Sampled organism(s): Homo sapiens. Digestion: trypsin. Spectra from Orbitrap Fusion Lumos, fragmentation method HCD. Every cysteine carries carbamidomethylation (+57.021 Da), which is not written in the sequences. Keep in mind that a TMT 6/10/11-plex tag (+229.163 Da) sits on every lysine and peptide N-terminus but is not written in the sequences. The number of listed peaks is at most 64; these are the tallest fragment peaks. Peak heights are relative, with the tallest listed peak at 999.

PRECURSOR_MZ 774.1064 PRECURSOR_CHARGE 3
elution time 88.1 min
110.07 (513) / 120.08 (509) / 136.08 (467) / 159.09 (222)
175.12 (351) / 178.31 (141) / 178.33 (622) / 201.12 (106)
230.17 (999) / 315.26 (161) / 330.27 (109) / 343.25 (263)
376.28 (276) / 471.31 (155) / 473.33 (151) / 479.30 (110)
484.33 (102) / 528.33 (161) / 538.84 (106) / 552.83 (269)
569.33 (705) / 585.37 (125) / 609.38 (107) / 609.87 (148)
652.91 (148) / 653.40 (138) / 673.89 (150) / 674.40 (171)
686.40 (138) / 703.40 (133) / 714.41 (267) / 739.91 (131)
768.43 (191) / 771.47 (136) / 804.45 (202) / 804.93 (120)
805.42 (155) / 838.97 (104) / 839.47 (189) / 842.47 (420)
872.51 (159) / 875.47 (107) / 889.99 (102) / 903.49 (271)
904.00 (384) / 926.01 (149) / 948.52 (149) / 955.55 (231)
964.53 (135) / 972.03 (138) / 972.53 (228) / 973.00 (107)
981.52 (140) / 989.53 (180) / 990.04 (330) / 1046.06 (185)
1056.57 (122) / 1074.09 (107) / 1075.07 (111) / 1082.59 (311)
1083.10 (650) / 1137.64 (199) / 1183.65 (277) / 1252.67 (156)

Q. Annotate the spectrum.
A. 175.12 y_1 +R, 1137.64 y_7, 569.33 y_7 2+, 1252.67 y_8 +D, 989.53 y_14 2+, 343.25 b_1 +L, 471.31 b_2 +Q, 528.33 b_3 +G, 714.41 b_4 +W, 842.47 b_5 +Q, 955.55 b_6 +L, 1183.65 b_8 +ID, 315.26 a_1, 768.43 parent-NH3 3+, 136.08 imm. Y, 159.09 imm. W, 230.17 tag ion, 990.04 y_14 2+ isotope

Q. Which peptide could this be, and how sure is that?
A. LQGWQLIDLAEEYKR [99%]

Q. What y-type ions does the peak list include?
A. y1, y7, y8 and y14.

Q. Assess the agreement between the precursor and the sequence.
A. The m/z calculates to 774.1070, so the error is -0.8 ppm.

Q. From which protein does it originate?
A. Phosphatidylinositol-3,5-bisphosphate 3-phosphatase MTMR6 (MTMR6, Q9Y217), residues 122 to 136.